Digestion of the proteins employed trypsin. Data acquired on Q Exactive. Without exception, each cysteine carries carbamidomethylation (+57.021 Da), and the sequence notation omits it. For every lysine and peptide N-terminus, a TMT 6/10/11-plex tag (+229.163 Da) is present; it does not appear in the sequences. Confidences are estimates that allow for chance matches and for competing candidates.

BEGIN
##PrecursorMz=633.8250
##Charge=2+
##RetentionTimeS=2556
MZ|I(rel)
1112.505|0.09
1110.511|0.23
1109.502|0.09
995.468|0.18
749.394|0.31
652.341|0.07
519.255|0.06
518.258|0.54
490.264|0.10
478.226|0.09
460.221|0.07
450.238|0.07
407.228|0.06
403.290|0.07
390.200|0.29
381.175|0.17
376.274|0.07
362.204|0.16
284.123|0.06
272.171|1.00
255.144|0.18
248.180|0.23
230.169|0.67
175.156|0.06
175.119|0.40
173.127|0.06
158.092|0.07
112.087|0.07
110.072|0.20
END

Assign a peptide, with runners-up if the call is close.
1. CQPPPGEPR | 0.99

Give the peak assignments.
y1 at 175.119 | y2 at 272.171 | y6 at 652.341 | y7 at 749.394 | b1 at 390.200 | b2 at 518.258 | b7 at 995.468 | y1-17 at 158.092 | y2-17 at 255.144 | a1 at 362.204 | a2 at 490.264 | int(PGE) at 284.123 | int(PPGE) at 381.175 | int(PPPGE) at 478.226 | immonium R-17 at 112.087 | whole tag at 230.169

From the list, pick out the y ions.
y1, y2, y6 and y7.